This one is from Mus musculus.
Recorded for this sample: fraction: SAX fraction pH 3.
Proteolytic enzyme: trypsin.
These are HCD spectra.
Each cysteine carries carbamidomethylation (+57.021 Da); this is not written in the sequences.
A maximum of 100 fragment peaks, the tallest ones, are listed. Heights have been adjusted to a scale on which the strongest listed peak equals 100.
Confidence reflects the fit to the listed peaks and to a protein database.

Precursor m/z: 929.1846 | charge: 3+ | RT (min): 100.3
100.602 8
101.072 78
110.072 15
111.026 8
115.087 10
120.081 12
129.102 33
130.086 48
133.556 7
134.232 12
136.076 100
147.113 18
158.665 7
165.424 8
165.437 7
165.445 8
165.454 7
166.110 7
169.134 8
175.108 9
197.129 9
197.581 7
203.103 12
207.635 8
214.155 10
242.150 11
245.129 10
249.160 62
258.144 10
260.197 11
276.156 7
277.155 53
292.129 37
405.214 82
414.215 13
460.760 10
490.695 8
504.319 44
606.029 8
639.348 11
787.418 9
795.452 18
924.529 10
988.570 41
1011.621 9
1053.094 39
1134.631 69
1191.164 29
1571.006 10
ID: IYQIYEGTAQIQRLIIAREHIEK
Certainty: probable, 90%
Molecular formula: C126H205N35O36 | Precursor error: +1.2 ppm | Intensity explained: 69% | Backbone bonds with an ion: 7 of 22 | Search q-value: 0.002 | Protein match: Medium-chain specific acyl-CoA dehydrogenase, mitochondrial (Acadm, P45952) | Position in protein: 396-418 | Protein's organism: Mus musculus | Neutral mass: 2784.532 Da
Fragment annotation: Y immonium (136.076) | b3 (405.214) | Q immonium (101.072) | y19(2+) (1134.631) | a2 (249.160) | b2 (277.155) | y1-NH3 (130.086) | y17(2+) (988.570) | y18(2+) (1053.094) | internal YQ (292.129) | y1-H2O (129.102) | y20(2+) (1191.164) | y1 (147.113) | H immonium (110.072) | internal QI (242.150) | internal QI-CO (214.155) | y2-H2O (258.144) | y2 (276.156)